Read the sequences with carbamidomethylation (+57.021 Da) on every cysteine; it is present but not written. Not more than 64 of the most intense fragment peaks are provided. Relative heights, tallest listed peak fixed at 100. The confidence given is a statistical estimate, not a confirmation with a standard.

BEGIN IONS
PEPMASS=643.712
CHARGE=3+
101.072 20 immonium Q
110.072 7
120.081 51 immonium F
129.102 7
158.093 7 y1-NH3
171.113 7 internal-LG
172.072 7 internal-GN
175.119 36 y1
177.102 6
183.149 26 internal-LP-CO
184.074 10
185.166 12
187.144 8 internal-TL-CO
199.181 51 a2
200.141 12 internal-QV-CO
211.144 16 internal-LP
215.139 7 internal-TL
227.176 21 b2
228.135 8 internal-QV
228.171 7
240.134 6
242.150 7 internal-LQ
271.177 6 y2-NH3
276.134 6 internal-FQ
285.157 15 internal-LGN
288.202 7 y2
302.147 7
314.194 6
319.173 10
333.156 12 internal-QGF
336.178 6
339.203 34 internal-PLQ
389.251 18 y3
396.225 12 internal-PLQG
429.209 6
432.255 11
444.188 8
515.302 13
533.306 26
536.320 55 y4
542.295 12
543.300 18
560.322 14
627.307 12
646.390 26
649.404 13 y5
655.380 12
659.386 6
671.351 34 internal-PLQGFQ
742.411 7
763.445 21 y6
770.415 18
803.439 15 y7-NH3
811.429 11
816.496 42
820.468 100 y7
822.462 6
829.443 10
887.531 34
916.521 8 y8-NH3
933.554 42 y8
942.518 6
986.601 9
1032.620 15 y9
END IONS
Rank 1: LLPLQGFQVLGNIFTLR
ID confidence: secure
Close rivals: none
Modifications: none
Intensity explained: 64%
Cleavages seen: 10 of 16
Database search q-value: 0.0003
Source protein: Rubredoxin-NAD(+) reductase (NCU05850, Q7S558)
Location: 305-321
Protein's organism: Neurospora crassa

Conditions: Sample species: Neurospora crassa. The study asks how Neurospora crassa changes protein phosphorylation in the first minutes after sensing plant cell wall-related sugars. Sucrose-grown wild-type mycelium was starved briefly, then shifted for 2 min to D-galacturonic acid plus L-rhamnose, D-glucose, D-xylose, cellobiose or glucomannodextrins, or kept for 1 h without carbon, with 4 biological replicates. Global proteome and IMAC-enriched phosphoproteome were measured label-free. Recorded for this sample: strain: FGSC 2489; genotype: wild type; medium: Vogel's salts, pre-grown on 2% sucrose; treatment: D-galacturonic acid + L-rhamnose; dose: 1 mM each; time: 2 minute. Digestion enzyme: trypsin. The instrument used was Q Exactive.